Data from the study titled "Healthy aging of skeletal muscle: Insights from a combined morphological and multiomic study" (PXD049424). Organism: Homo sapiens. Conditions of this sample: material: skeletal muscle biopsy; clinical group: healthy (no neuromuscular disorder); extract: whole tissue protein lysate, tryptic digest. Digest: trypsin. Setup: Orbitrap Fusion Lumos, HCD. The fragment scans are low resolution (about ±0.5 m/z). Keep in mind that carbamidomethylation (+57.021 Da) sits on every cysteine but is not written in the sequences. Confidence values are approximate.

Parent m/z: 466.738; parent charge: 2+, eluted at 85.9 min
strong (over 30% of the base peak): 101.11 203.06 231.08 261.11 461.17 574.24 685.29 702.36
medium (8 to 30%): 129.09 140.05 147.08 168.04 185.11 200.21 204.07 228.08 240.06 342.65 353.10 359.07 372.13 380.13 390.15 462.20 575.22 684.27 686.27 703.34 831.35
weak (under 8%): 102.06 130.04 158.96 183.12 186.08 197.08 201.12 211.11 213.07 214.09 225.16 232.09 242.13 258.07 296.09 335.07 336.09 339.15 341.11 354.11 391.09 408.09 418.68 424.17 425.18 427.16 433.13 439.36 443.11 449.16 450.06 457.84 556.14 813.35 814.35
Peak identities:
203.06 a2
461.17 y5
574.24 y6
702.36 y7
685.29 y7-NH3
231.08 b2
261.11 y3
390.15 y4
342.65 y7-H2O++
703.34 y7 iso1
686.27 y7-NH3 iso1
684.27 y7-H2O
575.22 y6 iso1
204.07 y2
359.07 b3
462.20 y5 iso1
129.09 y1-H2O
372.13 y4-H2O
831.35 y8
147.08 y1
341.11 b3-H2O
213.07 b2-H2O
813.35 y8-H2O
443.11 y5-H2O
391.09 y4 iso1
Possible peptides:
1. TEQIAEGGK	99%
Matched intensity: 71%
Bonds covered: 8 of 8
Precursor neutral mass: 931.461 Da
Order not shown by the fragments: none